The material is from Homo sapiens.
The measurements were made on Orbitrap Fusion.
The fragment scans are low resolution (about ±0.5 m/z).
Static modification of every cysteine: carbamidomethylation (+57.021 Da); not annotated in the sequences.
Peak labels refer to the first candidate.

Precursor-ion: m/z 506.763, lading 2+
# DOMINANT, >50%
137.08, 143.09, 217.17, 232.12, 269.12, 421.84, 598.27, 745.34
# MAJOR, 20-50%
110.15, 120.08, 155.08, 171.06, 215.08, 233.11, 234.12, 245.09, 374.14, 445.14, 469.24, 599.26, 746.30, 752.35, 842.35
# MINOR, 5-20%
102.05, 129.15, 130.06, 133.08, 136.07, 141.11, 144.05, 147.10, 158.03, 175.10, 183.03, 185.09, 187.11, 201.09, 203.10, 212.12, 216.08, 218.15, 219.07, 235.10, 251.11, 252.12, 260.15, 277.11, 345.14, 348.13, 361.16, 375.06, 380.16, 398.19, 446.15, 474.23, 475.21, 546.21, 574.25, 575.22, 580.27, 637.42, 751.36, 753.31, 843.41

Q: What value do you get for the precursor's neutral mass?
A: The neutral mass is 1011.511 Da, from (m/z − 1.00728) × 2.

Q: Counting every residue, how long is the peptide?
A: It contains 9 residues.

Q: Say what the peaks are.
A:
mz,ion
120.08,immonium F
137.08,y1-H2O
143.09,a2
155.08,y1
171.06,b2
251.11,y2-H2O or b3-NH3
252.12,y2-NH3
269.12,y2
380.16,y3-H2O
398.19,y3
421.84,y7^2
469.24,y4
580.27,y5-H2O
598.27,y5
599.26,y5 iso1
745.34,y6
746.30,y6 iso1
842.35,y7
843.41,y7 iso1

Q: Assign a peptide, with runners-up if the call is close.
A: GLPFEAENK(+8) (confident)

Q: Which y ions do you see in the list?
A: y1, y2, y3, y4, y5, y6 and y7.

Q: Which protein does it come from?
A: RNA-binding protein 12 (RBM12, Q9NTZ6), residues 436 to 444.